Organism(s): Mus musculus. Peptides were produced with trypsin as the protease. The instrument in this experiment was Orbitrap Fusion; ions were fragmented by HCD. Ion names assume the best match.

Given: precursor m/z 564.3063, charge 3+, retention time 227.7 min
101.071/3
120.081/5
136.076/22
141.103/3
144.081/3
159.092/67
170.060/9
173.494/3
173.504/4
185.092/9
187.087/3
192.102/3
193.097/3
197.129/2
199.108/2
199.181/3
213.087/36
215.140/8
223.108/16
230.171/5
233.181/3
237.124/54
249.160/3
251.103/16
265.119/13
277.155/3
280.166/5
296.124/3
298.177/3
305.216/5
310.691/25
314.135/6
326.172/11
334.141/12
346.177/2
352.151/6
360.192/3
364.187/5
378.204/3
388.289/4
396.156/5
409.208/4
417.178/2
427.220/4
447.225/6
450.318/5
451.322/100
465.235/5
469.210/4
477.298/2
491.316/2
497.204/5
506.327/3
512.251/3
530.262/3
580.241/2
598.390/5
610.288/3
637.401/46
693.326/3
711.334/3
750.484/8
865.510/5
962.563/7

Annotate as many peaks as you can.
y1 +K[TMTpro] (451.322); y2 +W (637.401); y3 +L (750.484); y4 +D (865.510); y5 +P (962.563); b2 +TY (265.119); b3 +S (352.151); y2-NH3++ (310.691); b3-H2O (334.141); b4-H2O (497.204); b5-H2O (610.288); b6-H2O (711.334); a2 (237.124); int. PD-CO (185.092); int. LT-H2O (197.129); int. TP (199.108); int. PD (213.087); int. LT (215.140); int. YS-CO (223.108); int. YL-CO (249.160); int. YS (251.103); int. YL (277.155); int. TPD-H2O (296.124); int. TPD (314.135); int. PDL (326.172); int. SYL-H2O (346.177); int. YLT-H2O (360.192); int. SYL (364.187); int. YLT (378.204); int. LTPD (427.220); int. SYLT (465.235); int. PDLW (512.251); imm. Y (136.076); imm. W (159.092); intact tag (305.216)

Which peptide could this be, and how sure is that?
TYSYLTPDLWK[TMTpro] 99%